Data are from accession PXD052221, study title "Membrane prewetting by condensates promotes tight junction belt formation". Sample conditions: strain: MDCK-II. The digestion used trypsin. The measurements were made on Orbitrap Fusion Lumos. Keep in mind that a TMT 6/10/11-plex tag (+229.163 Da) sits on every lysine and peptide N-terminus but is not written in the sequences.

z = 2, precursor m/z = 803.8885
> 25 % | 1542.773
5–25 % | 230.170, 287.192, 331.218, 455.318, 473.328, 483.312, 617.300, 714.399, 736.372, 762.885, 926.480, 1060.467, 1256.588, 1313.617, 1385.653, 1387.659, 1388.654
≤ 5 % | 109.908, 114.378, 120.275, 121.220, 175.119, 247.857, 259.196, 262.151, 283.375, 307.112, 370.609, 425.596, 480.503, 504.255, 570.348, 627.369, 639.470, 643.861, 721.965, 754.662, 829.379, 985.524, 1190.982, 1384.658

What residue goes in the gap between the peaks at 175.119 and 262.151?
Observed difference: 87.032. Matching residue: serine (S). Residue mass: 87.032.

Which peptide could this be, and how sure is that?
GPVSGSPDSM(ox)NASR - 0.99

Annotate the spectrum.
ion	m/z
y1	175.119
y2	262.151
b1	287.192
b3	483.312
b4	570.348
b5	627.369
b6	714.399
b8	926.480
y6-CH4SO	617.300
y8-CH4SO	829.379
y11-CH4SO	1060.467
b11-H2O	1256.588
a1	259.196
a3	455.318
tag ion	230.170